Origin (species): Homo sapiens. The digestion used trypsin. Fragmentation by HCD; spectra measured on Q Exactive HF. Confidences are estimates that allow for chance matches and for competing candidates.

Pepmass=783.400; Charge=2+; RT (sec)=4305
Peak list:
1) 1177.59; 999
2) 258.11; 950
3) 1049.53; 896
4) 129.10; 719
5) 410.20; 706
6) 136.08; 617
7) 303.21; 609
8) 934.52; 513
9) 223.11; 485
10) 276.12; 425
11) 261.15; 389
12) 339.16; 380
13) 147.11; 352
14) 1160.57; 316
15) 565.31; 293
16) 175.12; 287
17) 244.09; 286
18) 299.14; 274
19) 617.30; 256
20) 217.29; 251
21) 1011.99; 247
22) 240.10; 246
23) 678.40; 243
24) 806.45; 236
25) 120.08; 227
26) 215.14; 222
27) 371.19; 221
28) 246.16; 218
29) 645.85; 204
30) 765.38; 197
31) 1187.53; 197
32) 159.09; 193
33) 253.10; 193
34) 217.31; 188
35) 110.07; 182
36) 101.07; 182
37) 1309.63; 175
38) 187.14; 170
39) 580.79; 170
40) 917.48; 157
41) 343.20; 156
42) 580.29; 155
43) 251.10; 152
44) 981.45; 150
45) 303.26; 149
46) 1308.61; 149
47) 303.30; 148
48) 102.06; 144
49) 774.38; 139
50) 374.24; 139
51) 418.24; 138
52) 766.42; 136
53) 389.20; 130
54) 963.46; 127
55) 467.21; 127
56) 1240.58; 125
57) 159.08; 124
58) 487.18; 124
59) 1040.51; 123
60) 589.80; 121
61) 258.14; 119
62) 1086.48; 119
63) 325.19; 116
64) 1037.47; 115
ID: SSTIQDQQLFDRK
ID confidence: near certain, 99%
PTMs: none; Chemical formula: C66H108N20O24; Calculated mass: 1564.7845 Da; Intensity explained: 53%; Cleavages seen: 10 of 12; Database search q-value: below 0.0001; Residues whose order the peaks leave open: S1-T3
Interpreted peaks: 101.07 immonium Q; 120.08 immonium F; 129.10 y1-H2O; 147.11 y1; 187.14 int TI-CO; 215.14 int TI; 244.09 int QD; 258.11 b3-H2O; 276.12 b3; 303.21 y2; 325.19 int TIQ-H2O; 343.20 int TIQ; 371.19 b4-H2O; 389.20 b4; 418.24 y3; 565.31 y4; 580.29 y9-H2O 2+; 580.79 y9-NH3 2+; 645.85 y10 2+; 678.40 y5; 774.38 prec-H2O 2+; 806.45 y6; 917.48 y7-NH3; 934.52 y7; 1049.53 y8; 1160.57 y9-NH3; 1177.59 y9